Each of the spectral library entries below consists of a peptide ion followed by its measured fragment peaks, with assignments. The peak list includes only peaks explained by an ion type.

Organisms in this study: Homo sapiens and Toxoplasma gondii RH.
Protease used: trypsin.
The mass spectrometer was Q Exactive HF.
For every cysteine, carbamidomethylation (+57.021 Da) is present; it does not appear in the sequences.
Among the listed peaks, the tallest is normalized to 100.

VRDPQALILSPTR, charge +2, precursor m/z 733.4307
175.120 (4) y1
201.124 (2) int(LS)
239.151 (2) b2-NH3
354.178 (1) b3-NH3
371.204 (11) b3
373.219 (1) y3
410.240 (2) int(PQAL)
443.225 (2) y4-NH3
460.255 (4) y4
573.343 (1) y5
686.423 (4) y6
724.918 (6) p-NH3^2
780.437 (6) b7
799.508 (5) y7
870.546 (7) y8
1093.640 (16) b10
1095.654 (100) y10
1210.681 (20) y11
Certainty: very strong, 99%

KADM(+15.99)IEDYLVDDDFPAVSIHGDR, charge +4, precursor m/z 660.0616
120.081 (3) Imm-F
136.076 (3) Imm-Y
175.119 (1) y1
235.108 (15) int(DF-CO)
251.103 (2) int(DY-CO)
263.103 (3) int(DF)
279.098 (1) int(DY)
346.088 (8) int(DDD)
347.167 (2) y3
378.131 (3) int(DDF)
445.155 (1) int(VDDD)
476.255 (21) y9^2
484.230 (7) y4
493.157 (2) int(DDDF)
549.788 (5) y10^2
575.291 (3) b5
597.309 (4) y5
684.342 (29) y6
704.331 (2) b6
755.358 (5) b7-CH4SO
783.417 (17) y7
819.356 (31) b7
854.451 (18) y8
918.419 (11) b8-CH4SO
934.481 (7) y9-NH3
951.503 (100) y9
982.419 (47) b8
1031.511 (5) b9-CH4SO
1095.498 (29) b9
Certainty: very strong, 99%

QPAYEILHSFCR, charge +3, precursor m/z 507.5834
110.072 (15) Imm-H
120.081 (20) Imm-F
136.076 (30) Imm-Y
175.119 (19) y1
353.659 (15) y5^2
442.211 (7) b4-H2O
482.217 (14) y3
531.266 (10) y8^2
569.249 (88) y4
571.250 (40) b5-H2O
639.308 (14) y10-H2O^2
684.333 (42) b6-H2O
706.310 (100) y5
797.416 (32) b7-H2O
819.394 (74) y6
Certainty: very strong, 99%

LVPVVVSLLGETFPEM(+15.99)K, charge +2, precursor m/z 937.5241
120.081 (3) Imm-F
185.165 (4) a2
213.160 (3) b2
294.149 (9) y2
296.197 (40) int(VPV)
310.213 (3) b3
395.266 (25) int(VPVV)
409.282 (10) b4
413.277 (4) int(VSLL)
456.246 (51) y4-CH4SO
482.301 (11) int(PVVVS)
502.232 (7) y4-H2O
508.353 (10) b5
520.245 (100) y4
595.383 (15) int(PVVVSL)
603.313 (10) y5-CH4SO
667.312 (22) y5
704.365 (15) y6-CH4SO
768.359 (22) y6
833.403 (13) y7-CH4SO
890.428 (80) y8-CH4SO
897.405 (15) y7
954.423 (91) y8
1003.513 (63) y9-CH4SO
1067.510 (64) y9
1116.592 (33) y10-CH4SO
1180.604 (30) y10
1203.628 (98) y11-CH4SO
1267.622 (77) y11
1302.697 (68) y12-CH4SO
1366.695 (64) y12
1401.764 (47) y13-CH4SO
Certainty: very strong, 99%